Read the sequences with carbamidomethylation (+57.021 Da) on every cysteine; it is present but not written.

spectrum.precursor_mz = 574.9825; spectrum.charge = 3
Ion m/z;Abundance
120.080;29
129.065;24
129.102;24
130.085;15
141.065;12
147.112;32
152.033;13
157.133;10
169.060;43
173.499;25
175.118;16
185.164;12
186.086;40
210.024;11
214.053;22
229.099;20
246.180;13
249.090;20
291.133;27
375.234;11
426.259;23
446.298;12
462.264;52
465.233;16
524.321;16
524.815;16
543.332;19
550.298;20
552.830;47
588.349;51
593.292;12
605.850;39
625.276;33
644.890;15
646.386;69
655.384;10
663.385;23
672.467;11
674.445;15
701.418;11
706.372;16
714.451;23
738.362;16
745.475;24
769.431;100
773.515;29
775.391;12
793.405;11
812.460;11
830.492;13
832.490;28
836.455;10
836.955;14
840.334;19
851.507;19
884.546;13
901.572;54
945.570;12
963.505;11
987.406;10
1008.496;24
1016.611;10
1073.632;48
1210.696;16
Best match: GQPMVHGALSVALSSIR, 99%
Elemental formula: C74H127N23O22S | Precursor error: +0.6 ppm | Share of listed intensity explained: 34% | Cleavages seen: 11 of 16 | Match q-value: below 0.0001 | Neutral mass: 1721.926 Da | Order taken from the database: G1-Q2, P3-M4, S10-V11, A12-L13, S15-I16
Explained peaks: 769.431: y15^2 | 646.386: y6 | 462.264: y4 | 1073.632: y11 | 169.060: b2-NH3 | 186.086: b2 | 605.850: y12^2 | 832.490: y8 | 175.118: y1 | 1210.696: y12 | 945.570: y9 | 375.234: y3 | 1016.611: y10 | 655.384: y13^2

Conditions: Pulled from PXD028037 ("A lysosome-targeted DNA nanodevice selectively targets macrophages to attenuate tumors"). Sample origin: Mus musculus. Proteolysis: trypsin. Run on Orbitrap Fusion Lumos, fragmented with HCD.